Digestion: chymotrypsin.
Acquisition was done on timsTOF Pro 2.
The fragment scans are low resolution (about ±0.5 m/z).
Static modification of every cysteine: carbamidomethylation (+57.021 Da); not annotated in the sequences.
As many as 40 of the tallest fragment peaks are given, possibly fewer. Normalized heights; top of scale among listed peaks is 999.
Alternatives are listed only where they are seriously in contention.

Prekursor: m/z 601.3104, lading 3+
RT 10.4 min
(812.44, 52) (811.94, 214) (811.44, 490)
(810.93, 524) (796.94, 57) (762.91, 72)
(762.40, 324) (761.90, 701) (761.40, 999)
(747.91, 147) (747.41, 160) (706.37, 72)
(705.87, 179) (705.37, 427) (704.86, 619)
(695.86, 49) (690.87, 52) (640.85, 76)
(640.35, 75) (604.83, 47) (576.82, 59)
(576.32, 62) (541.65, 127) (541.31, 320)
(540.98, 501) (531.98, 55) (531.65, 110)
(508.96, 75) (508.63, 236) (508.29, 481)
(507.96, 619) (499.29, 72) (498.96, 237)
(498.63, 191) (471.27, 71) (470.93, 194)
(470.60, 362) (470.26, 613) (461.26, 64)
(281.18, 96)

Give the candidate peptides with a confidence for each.
RENAKAKTDHGAEIVY
How sure: firm

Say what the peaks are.
y2 281.18
b13 3+ 470.26
b9-H2O 2+ 498.96
b9 2+ 507.96
b15 3+ 540.98
b11 2+ 604.83
b12 2+ 640.35
b13-H2O 2+ 695.86
b13 2+ 704.86
b14 2+ 761.40
b15 2+ 810.93

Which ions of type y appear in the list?
y2.